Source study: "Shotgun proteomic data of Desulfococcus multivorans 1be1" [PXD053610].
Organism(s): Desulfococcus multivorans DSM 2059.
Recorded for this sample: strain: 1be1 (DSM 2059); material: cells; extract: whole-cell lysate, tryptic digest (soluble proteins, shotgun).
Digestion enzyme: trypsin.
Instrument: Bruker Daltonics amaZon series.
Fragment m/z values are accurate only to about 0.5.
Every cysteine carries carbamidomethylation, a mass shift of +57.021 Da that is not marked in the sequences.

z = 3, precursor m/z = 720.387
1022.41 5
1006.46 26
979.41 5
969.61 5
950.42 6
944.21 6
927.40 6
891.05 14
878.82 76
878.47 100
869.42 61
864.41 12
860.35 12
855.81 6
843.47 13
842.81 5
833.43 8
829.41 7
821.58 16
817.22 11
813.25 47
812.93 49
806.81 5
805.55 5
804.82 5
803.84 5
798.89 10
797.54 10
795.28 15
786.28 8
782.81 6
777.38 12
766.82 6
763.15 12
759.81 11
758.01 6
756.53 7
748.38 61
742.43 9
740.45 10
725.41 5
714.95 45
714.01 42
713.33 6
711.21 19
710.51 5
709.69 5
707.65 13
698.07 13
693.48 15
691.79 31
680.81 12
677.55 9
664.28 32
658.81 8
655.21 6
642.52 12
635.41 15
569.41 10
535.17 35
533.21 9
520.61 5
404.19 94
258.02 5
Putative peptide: TKLEGLVADLLDNLEMPCK
Certainty: high, 99%
Chemical formula: C93H159N23O31S2
Intensity explained: 46%
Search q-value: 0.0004
From protein: Chaperone protein DnaK (dnaK, S7VBF7)
Protein's organism: Desulfococcus multivorans
Stretches of unproven order: T1-L6, V7-L11, D12-N13, P17-K19
Explained peaks:
  404.19 y_3+
  535.17 y_4+
  642.52 b_6+
  664.28 y_5+
  691.79 b_13++
  748.38 b_14++
  759.81 y_13++
  777.38 y_6+
  812.93 b_15++
  869.42 b_16-H2O++
  878.47 b_16++
  1006.46 y_8+